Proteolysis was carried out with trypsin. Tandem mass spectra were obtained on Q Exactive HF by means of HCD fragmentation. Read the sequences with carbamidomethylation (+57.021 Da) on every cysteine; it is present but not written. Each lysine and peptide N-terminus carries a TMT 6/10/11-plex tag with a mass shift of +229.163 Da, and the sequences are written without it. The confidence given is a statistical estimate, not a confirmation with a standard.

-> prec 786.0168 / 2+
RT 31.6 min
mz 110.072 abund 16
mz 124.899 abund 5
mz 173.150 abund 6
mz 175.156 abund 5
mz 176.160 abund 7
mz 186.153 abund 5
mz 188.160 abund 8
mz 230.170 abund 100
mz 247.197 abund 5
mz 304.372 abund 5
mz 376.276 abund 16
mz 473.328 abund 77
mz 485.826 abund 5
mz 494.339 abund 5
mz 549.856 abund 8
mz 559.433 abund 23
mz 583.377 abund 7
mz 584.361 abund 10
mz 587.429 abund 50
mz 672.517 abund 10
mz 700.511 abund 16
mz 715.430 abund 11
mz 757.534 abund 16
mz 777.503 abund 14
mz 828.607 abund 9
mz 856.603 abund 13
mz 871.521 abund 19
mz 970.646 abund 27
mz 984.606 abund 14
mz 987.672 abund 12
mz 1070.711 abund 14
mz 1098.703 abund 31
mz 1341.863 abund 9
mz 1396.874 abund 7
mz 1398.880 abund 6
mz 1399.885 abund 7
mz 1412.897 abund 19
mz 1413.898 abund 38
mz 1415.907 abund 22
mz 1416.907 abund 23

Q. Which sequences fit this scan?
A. KIGVNQPK (very high)

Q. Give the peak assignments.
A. {"y1": 376.28, "y2": 473.33, "y4": 715.43, "y6": 871.52, "y7": 984.61, "b1": 587.43, "b2": 700.51, "b3": 757.53, "b4": 856.60, "b5": 970.65, "b5^2": 485.83, "b6": 1098.70, "b6^2": 549.86, "y3-H2O": 583.38, "y3-NH3": 584.36, "a1": 559.43, "a2": 672.52, "a4": 828.61, "a6": 1070.71, "prec-NH3^2": 777.50, "cleaved tag": 230.17}

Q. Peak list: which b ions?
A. b1, b2, b3, b4, b5 and b6.